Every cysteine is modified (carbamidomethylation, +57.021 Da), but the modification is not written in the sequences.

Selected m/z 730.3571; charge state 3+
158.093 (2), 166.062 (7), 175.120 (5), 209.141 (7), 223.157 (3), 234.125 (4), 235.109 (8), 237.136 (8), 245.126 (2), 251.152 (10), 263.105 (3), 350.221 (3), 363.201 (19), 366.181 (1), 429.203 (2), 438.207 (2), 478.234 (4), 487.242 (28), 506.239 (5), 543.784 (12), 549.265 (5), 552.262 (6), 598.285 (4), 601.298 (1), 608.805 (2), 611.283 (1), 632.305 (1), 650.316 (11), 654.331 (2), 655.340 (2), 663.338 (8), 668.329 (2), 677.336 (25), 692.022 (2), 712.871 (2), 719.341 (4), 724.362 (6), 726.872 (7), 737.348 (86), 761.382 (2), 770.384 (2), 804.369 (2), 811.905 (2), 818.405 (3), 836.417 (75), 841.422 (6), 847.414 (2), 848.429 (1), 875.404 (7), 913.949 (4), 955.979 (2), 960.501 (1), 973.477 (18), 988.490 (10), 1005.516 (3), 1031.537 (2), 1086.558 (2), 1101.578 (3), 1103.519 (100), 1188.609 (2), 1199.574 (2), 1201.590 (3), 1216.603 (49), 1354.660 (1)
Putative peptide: DFSRPNSALDIHVSTADTSR (confidence 99%)
Molecular formula: C91H145N29O34 | Error: -0.6 ppm | Bonds covered: 15 of 19 | From protein: Beta-galactosidase (LOC113504558, A0A7E5WQU6) | Position in protein: 2523-2542 | Measured neutral mass: 2188.049 Da | Order not shown by the fragments: S3-R4, P5-S7, T18-S19
Interpreted peaks: 158.093: y1-NH3+, 175.120: y1+, 209.141: internal-HV-CO, 223.157: internal-IH-CO, 235.109: a2+, 237.136: internal-HV, 245.126: y2-NH3+, 251.152: internal-IH, 263.105: b2+, 350.221: internal-IHV, 363.201: y3+, 366.181: internal-DIH, 429.203: b8-H2O++, 438.207: b8++, 478.234: y4+, 487.242: y9++, 506.239: b4+, 543.784: y10++, 549.265: y5+, 552.262: b10++, 598.285: internal-PNSALD, 601.298: y11++, 608.805: b11++, 632.305: y6-H2O+, 650.316: y6+, 668.329: b12-H2O++, 677.336: b12++, 692.022: y19+++, 719.341: y7-H2O+, 724.362: prec-H2O+++, 726.872: b13++, 737.348: y7+, 761.382: b14-H2O++, 770.384: b14++, 804.369: b7+, 811.905: b15-H2O++, 818.405: y8-H2O+, 836.417: y8+, 847.414: a8+, 875.404: b8+, 913.949: b17++, 960.501: a9+, 973.477: y9+, 988.490: b9+, 1086.558: y10+, 1103.519: b10+, 1188.609: a11+, 1199.574: b11-NH3+, 1201.590: y11+, 1216.603: b11+

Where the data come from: Organism: Trichoplusia ni. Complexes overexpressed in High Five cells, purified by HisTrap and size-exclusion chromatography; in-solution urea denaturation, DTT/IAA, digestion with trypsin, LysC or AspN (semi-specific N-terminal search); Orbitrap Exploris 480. Sample details: strain: High Five cells; material: purified recombinant human UBR4/KCMF1/CALM1 complex with copurified insect proteins; extract: HisTrap affinity and size-exclusion purification. Protease: trypsin. Instrument: Orbitrap Exploris 480; fragmentation: HCD.